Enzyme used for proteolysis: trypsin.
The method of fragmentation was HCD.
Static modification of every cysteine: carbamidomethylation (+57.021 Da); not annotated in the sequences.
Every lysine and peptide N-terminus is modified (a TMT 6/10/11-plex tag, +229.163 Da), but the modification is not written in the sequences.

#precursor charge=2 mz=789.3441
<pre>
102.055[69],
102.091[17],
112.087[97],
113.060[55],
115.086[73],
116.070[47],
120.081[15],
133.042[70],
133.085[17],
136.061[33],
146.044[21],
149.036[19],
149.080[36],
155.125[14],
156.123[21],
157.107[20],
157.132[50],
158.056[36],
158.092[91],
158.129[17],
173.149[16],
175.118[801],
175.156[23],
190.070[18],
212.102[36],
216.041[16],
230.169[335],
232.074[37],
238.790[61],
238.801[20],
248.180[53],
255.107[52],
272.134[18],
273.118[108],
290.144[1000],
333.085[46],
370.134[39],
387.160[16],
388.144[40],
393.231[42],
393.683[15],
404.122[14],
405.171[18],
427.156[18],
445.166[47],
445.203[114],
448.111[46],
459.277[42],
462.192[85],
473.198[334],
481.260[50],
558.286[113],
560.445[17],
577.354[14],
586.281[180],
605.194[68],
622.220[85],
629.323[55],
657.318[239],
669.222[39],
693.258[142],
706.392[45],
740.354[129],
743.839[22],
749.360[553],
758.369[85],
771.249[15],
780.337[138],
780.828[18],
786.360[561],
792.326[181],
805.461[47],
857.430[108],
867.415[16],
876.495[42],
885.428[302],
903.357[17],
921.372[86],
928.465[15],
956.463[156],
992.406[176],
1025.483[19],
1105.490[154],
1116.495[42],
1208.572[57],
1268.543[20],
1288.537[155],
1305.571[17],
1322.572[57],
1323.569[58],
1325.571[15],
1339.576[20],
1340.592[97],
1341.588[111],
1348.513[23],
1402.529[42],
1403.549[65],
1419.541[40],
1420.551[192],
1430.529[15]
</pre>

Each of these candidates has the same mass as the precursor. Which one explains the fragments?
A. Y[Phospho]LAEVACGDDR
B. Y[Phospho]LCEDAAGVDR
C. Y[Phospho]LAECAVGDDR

Choice A, Y[Phospho]LAEVACGDDR. Ion types: b and y; matched: 18 for A, 8 for B and 15 for C.

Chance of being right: 99%
Annotated peaks: 175.118 (y1+) | 290.144 (y2+) | 405.171 (y3+) | 462.192 (y4+) | 622.220 (y5+) | 693.258 (y6+) | 792.326 (y7+) | 921.372 (y8+) | 992.406 (y9+) | 1105.490 (y10+) | 473.198 (b1+) | 586.281 (b2+) | 657.318 (b3+) | 786.360 (b4+) | 885.428 (b5+) | 956.463 (b6+) | 1116.495 (b7+) | 1288.537 (b9+) | 157.107 (y1-H2O+) | 158.092 (y1-NH3+) | 272.134 (y2-H2O+) | 273.118 (y2-NH3+) | 387.160 (y3-H2O+) | 388.144 (y3-NH3+) | 445.166 (y4-NH3+) | 605.194 (y5-NH3+) | 903.357 (y8-H2O+) | 867.415 (b5-H2O+) | 445.203 (a1+) | 558.286 (a2+) | 629.323 (a3+) | 758.369 (a4+) | 857.430 (a5+) | 928.465 (a6+) | 740.354 (precursor-H3PO4++) | 780.337 (precursor-H2O++) | 780.828 (precursor-NH3++) | 232.074 (AC internal) | 333.085 (CGD internal) | 404.122 (ACGD internal) | 448.111 (CGDD internal) | 102.055 (immonium E) | 112.087 (immonium R-NH3) | 133.042 (immonium C(cam)) | 216.041 (immonium Y(ph)) | 230.169 (cleaved tag)